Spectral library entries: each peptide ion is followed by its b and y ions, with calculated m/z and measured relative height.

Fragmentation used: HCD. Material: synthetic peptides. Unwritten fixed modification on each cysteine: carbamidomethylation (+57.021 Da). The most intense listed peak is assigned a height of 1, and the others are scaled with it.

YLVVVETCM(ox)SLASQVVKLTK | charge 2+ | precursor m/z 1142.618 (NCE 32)
147.113; 0.315 (y(1))
248.160; 0.138 (y(2))
277.155; 0.844 (b(2))
361.245; 0.216 (y(3))
376.223; 1.000 (b(3))
475.292; 0.555 (b(4))
489.340; 0.333 (y(4))
588.408; 0.197 (y(5))
855.942; 0.149 (y(15)++)
902.567; 0.208 (y(8))
905.476; 0.265 (y(16)++)
973.604; 0.141 (y(9))
1480.786; 0.128 (y(13))
1581.834; 0.236 (y(14))
1710.876; 0.168 (y(15))
1809.945; 0.128 (y(16))

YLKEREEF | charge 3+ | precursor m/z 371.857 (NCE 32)
166.086; 0.792 (y(1))
419.209; 0.296 (y(6)++)
580.273; 0.245 (y(4))
709.315; 1.000 (y(5))
837.410; 0.531 (y(6))

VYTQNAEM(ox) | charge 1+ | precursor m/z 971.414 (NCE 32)
166.053; 1.000 (y(1))
263.139; 0.978 (b(2))
295.096; 0.833 (y(2))
364.187; 0.377 (b(3))
366.133; 0.497 (y(3))
480.176; 0.679 (y(4))
492.245; 0.147 (b(4))
606.288; 0.338 (b(5))
608.234; 0.222 (y(5))
677.325; 0.638 (b(6))
709.282; 0.283 (y(6))
806.368; 0.114 (b(7))
872.345; 0.070 (y(7))

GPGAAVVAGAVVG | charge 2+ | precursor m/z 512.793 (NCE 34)
175.108; 1.000 (y(2))
212.103; 0.095 (b(3))
283.140; 0.133 (b(4))
354.177; 0.196 (b(5))
453.246; 0.376 (b(6))
552.314; 0.341 (b(7))
623.351; 0.136 (b(8))
680.373; 0.350 (b(9))
751.410; 0.947 (b(10))
850.478; 0.377 (b(11))

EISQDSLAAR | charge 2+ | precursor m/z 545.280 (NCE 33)
175.119; 0.126 (y(1))
243.134; 0.191 (b(2))
246.156; 0.158 (y(2))
259.158; 0.004 (y(5)++)
317.193; 0.317 (y(3))
330.166; 0.014 (b(3))
380.701; 0.039 (y(7)++)
424.217; 0.071 (y(8)++)
430.277; 0.161 (y(4))
458.225; 0.007 (b(4))
480.759; 0.010 (y(9)++)
517.309; 0.480 (y(5))
573.251; 0.005 (b(5))
632.336; 0.775 (y(6))
760.395; 0.209 (y(7))
847.427; 1.000 (y(8))
960.511; 0.009 (y(9))

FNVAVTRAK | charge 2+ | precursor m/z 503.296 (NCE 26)
147.113; 0.101 (y(1))
218.150; 0.011 (y(2))
238.153; 0.040 (y(4)++)
262.119; 0.882 (b(2))
323.206; 0.013 (y(6)++)
361.187; 0.227 (b(3))
372.740; 0.172 (y(7)++)
374.251; 0.015 (y(3))
429.761; 0.154 (y(8)++)
432.224; 0.064 (b(4))
475.299; 0.217 (y(4))
574.367; 0.403 (y(5))
645.404; 1.000 (y(6))
744.473; 0.385 (y(7))
858.516; 0.046 (y(8))

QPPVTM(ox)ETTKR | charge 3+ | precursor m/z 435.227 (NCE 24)
175.119; 0.025 (y(1))
253.158; 0.024 (y(4)++)
317.680; 0.009 (y(5)++)
391.197; 0.035 (y(6)++)
404.262; 0.021 (y(3))
441.721; 0.227 (y(7)++)
491.255; 0.092 (y(8)++)
505.309; 0.034 (y(4))
539.782; 1.000 (y(9)++)
634.352; 0.037 (y(5))
781.387; 0.018 (y(6))
882.435; 0.049 (y(7))
981.503; 0.007 (y(8))

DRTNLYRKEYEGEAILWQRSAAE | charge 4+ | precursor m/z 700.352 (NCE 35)
148.060; 0.800 (y(1))
219.098; 0.308 (y(2))
424.206; 0.076 (y(7)++)
460.241; 0.036 (b(7)++)
480.749; 0.032 (y(8)++)
487.226; 0.041 (b(4))
490.244; 0.014 (b(11)+++)
509.251; 0.032 (b(12)+++)
524.288; 0.055 (b(8)++)
533.268; 0.265 (y(5))
552.266; 0.080 (b(13)+++)
572.809; 0.038 (y(10)++)
575.945; 0.273 (b(14)+++)
588.810; 0.073 (b(9)++)
600.310; 0.043 (b(5))
613.639; 0.055 (b(15)+++)
637.330; 0.024 (y(11)++)
651.334; 0.023 (b(16)+++)
661.326; 0.516 (y(6))
670.341; 0.045 (b(10)++)
734.863; 0.163 (b(11)++)
763.373; 0.100 (b(6))
808.080; 0.063 (b(19)+++)
827.895; 0.487 (b(13)++)
837.091; 0.087 (b(20)+++)
847.406; 1.000 (y(7))
860.770; 0.134 (b(21)+++)
863.413; 0.947 (b(14)++)
884.449; 0.203 (b(22)+++)
919.474; 0.043 (b(7))
919.955; 0.495 (b(15)++)
960.490; 0.407 (y(8))
976.497; 0.187 (b(16)++)
1069.537; 0.022 (b(17)++)
1073.574; 0.037 (y(9))

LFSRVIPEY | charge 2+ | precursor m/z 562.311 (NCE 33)
182.081; 0.350 (y(1))
261.160; 0.048 (b(2))
302.184; 0.019 (b(5)++)
311.124; 0.049 (y(2))
358.726; 0.023 (b(6)++)
407.253; 0.032 (b(7)++)
408.177; 0.509 (y(3))
504.293; 0.152 (b(4))
603.361; 0.350 (b(5))
716.445; 1.000 (b(6))
776.430; 0.013 (y(6))
863.462; 0.247 (y(7))
942.541; 0.419 (b(8))
1010.531; 0.085 (y(8))

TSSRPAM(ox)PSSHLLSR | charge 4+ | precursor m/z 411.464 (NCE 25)
175.119; 0.031 (y(1))
189.087; 0.092 (b(2))
244.663; 0.008 (y(4)++)
262.151; 0.023 (y(2))
299.503; 0.025 (y(8)+++)
313.193; 0.035 (y(5)++)
356.709; 0.036 (y(6)++)
374.176; 0.042 (b(7)++)
375.235; 0.118 (y(3))
400.225; 0.033 (y(7)++)
448.751; 0.303 (y(8)++)
456.579; 0.022 (y(12)+++)
485.589; 0.805 (y(13)+++)
488.319; 0.111 (y(4))
514.600; 1.000 (y(14)+++)
522.269; 0.080 (y(9)++)
600.310; 0.030 (b(6))
606.314; 0.032 (y(11)++)
625.378; 0.036 (y(5))
712.410; 0.061 (y(6))
799.442; 0.025 (y(7))
896.495; 0.061 (y(8))

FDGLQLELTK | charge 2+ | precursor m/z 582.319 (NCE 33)
147.113; 0.233 (y(1))
248.160; 0.334 (y(2))
263.103; 0.286 (b(2))
320.124; 0.171 (b(3))
361.245; 0.269 (y(3))
366.219; 0.019 (y(6)++)
422.761; 0.038 (y(7)++)
433.208; 0.055 (b(4))
451.271; 0.012 (y(8)++)
490.287; 0.330 (y(4))
508.785; 0.056 (y(9)++)
561.267; 0.088 (b(5))
603.371; 0.485 (y(5))
674.351; 0.109 (b(6))
731.430; 0.539 (y(6))
803.393; 0.047 (b(7))
844.514; 0.200 (y(7))
901.535; 0.401 (y(8))
916.477; 0.018 (b(8))
1016.562; 1.000 (y(9))

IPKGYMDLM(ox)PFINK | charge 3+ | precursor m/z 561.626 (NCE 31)
147.113; 0.115 (y(1))
211.144; 0.038 (b(2))
261.156; 0.189 (y(2))
261.158; 0.189 (y(4)++)
309.684; 0.196 (y(5)++)
339.239; 0.019 (b(3))
374.240; 0.148 (y(3))
383.202; 0.062 (y(6)++)
396.261; 0.009 (b(4))
403.199; 0.091 (b(7)++)
439.744; 0.016 (y(7)++)
459.741; 0.067 (b(8)++)
521.308; 0.098 (y(4))
533.259; 0.028 (b(9)++)
559.324; 0.021 (b(5))
618.361; 1.000 (y(5))
690.364; 0.031 (b(6))
736.867; 0.023 (y(12)++)
765.396; 0.098 (y(6))
785.394; 0.101 (y(13)++)
805.391; 0.271 (b(7))
878.480; 0.036 (y(7))
918.475; 0.179 (b(8))
993.507; 0.023 (y(8))
1065.511; 0.029 (b(9))
1344.633; 0.015 (y(11))

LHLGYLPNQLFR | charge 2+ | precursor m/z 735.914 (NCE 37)
175.119; 0.087 (y(1))
251.150; 1.000 (b(2))
322.187; 0.023 (y(2))
364.234; 0.202 (b(3))
421.256; 0.035 (b(4))
435.271; 0.017 (y(3))
444.259; 0.006 (y(7)++)
563.330; 0.023 (y(4))
584.319; 0.056 (b(5))
677.373; 0.016 (y(5))
679.372; 0.029 (y(11)++)
697.403; 0.024 (b(6))
774.426; 0.368 (y(6))
887.510; 0.145 (y(7))
1050.573; 0.110 (y(8))
1107.595; 0.725 (y(9))
1220.679; 0.672 (y(10))
1357.738; 0.008 (y(11))